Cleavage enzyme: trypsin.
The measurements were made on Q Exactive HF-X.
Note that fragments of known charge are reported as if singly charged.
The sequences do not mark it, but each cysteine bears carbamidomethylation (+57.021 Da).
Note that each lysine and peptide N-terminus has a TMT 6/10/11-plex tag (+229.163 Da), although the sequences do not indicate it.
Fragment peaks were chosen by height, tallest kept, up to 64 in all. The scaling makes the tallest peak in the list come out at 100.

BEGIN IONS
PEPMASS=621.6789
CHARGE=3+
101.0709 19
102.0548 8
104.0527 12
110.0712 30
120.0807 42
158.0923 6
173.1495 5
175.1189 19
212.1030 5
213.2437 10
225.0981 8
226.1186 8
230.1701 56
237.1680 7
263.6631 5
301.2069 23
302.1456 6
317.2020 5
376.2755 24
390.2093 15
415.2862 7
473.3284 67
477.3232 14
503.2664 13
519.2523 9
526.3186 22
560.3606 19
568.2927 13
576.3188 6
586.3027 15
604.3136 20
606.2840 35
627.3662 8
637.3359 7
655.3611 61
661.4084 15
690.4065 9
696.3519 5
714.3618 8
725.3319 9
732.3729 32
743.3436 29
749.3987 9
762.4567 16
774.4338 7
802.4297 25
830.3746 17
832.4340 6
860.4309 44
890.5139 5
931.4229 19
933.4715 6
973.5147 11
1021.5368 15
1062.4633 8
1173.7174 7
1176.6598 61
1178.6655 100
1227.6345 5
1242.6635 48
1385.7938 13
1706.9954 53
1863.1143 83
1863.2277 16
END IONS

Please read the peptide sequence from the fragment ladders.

The 3+ precursor ion, m/z 621.6789, has neutral mass 1862.015 Da.

y series, read from the C-terminus, starting from water plus a proton (19.018):
y1 376.2755: +357.2577 = K(+229.16)
y2 473.3284: +97.0529 = P
y3 560.3606: +87.0322 = S
y4 661.4084: +101.0478 = T
y5 762.4567: +101.0483 = T
y6 890.5139: +128.0572 = Q
The whole peptide (MH+) lies 972.51 above the last y ion, matching an unresolved gap

b series, reading in from the N-terminus, initial value a proton (1.007):
b? 503.2664: +502.2591 = a gap, perhaps C(+57.02) + L/I, or S + W, after taking off the terminal +229.16
b? 604.3136: +101.0472 = T
b? 732.3729: +128.0593 = Q
b? 860.4309: +128.0580 = Q
b? 973.5147: +113.0838 = L/I

That gives {502.2591}TQQLQTTSPK; these steps do not settle the rest. Mass does not tell L from I, so L stands for either.

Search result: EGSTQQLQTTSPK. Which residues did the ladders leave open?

502.2591: [+229.1629]-EGS, 502.259 by calculation
Peptide mass: 1862.015 Da (calculated).

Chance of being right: 99%
Assignments:
ion	m/z
y2	473.3284
whole tag	230.1701
b6	860.4309
b5	732.3729
y1	376.2755
b4	604.3136
y3	560.3606
imm Q	101.0709
y5	762.4567
b4-H2O	586.3027
y4	661.4084
b3	503.2664
b7	973.5147
b5-H2O	714.3618
imm E	102.0548
y2^2+	237.1680
a6	832.4340
a4	576.3188
y6	890.5139